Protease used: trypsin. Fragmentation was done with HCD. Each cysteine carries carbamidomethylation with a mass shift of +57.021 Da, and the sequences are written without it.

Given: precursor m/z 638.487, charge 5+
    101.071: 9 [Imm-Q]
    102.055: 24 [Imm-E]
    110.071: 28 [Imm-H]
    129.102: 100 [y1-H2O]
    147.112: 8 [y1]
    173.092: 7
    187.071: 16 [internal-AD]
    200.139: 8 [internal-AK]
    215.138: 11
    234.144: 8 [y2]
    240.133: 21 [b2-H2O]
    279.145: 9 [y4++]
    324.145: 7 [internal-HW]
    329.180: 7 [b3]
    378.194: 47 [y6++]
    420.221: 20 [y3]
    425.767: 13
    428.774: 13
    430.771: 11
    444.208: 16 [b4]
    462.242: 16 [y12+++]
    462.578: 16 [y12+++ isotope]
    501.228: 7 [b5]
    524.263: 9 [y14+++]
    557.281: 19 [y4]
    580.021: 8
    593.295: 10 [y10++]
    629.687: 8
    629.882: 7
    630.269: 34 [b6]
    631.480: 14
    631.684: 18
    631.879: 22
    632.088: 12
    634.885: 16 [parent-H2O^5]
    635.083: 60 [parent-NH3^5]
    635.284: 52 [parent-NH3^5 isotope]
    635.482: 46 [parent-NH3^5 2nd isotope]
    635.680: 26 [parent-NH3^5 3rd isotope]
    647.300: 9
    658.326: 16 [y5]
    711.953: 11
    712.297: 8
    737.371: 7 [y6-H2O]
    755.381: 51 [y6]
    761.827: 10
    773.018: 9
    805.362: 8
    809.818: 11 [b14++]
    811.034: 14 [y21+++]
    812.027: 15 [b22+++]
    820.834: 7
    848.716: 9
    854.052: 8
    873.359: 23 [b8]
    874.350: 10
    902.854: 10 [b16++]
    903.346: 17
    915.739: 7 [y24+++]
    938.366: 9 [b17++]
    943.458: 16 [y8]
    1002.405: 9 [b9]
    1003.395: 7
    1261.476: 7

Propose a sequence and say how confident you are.
KEADGEQDEEEKDDGEAKEISTPTHWSK [confident]

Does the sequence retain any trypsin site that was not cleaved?
n = 3; after K1, K12 and K18.